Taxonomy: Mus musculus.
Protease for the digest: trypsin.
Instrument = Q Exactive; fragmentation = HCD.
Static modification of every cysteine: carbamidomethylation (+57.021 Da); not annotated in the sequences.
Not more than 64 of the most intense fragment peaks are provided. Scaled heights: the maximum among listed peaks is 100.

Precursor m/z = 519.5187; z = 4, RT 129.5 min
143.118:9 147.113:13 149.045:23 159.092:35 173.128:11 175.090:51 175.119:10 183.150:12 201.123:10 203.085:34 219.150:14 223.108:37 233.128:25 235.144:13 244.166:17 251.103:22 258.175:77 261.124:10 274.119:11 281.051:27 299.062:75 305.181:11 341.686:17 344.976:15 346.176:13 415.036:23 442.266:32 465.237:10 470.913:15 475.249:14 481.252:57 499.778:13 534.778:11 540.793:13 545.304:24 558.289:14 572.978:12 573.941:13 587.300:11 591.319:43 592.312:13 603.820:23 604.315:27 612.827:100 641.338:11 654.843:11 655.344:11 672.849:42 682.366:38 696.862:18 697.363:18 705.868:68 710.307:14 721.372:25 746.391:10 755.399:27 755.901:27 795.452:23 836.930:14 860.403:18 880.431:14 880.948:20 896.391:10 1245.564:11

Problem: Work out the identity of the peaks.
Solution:
- 612.827: y10^2+
- 258.175: y4^2+
- 705.868: y11^2+
- 175.090: a2
- 223.108: int SY-28
- 159.092: immonium W
- 203.085: b2
- 442.266: y7^2+
- 755.901: y12^2+ isotope
- 604.315: y10-17^2+
- 755.399: y12^2+
- 603.820: y10-18^2+
- 251.103: int SY
- 697.363: y11-17^2+
- 696.862: y11-18^2+
- 470.913: y11^3+
- 836.930: y13^2+
- 710.307: int PEDRPD
- 558.289: y13^3+
- 499.778: y8^2+
- 587.300: y14^3+
- 173.128: int LS-28
- 175.119: y1
- 746.391: y12-18^2+
- 201.123: int LS

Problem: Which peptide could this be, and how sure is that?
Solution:
1. AMLSYVWPEDRPDLRAR | 99%

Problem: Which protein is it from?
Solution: Iron-sulfur clusters transporter ABCB7, mitochondrial (Abcb7, Q61102), residues 123 to 139.

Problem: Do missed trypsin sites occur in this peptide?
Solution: n = 1; after R15.